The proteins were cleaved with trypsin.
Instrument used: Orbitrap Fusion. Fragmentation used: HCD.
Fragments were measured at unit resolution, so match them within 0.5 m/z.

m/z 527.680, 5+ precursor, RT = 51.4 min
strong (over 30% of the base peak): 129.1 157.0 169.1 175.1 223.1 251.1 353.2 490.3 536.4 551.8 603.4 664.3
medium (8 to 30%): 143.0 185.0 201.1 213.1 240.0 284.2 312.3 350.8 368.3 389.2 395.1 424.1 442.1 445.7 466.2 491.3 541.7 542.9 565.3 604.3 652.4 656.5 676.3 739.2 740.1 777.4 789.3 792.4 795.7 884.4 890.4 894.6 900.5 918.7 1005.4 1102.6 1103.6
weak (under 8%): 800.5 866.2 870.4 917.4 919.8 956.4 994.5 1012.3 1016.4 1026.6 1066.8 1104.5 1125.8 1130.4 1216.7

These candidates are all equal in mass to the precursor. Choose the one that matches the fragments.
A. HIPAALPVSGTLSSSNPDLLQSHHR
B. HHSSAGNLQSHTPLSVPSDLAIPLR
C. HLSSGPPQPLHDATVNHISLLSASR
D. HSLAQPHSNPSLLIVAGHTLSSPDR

HIPAALPVSGTLSSSNPDLLQSHHR, candidate A.

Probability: 99%
Fragment matches: y1 (175.1), y2 (312.3), y4 (536.4), y5 (664.3), y6 (777.4), y6^2 (389.2), y7 (890.4), y7^2 (445.7), y8 (1005.4), y9 (1102.6), y9^2 (551.8), y11^2 (652.4), y17^2 (918.7), y19^2 (1016.4), b2 (251.1), b5 (490.3), b6 (603.4), b7^2 (350.8), b11-18 (1026.6), a2 (223.1), y2^2 or y1-18 (157.0), y23^3 or y14^2 (795.7), b5 isotope (491.3), b6 isotope (604.3), y9 isotope (1103.6)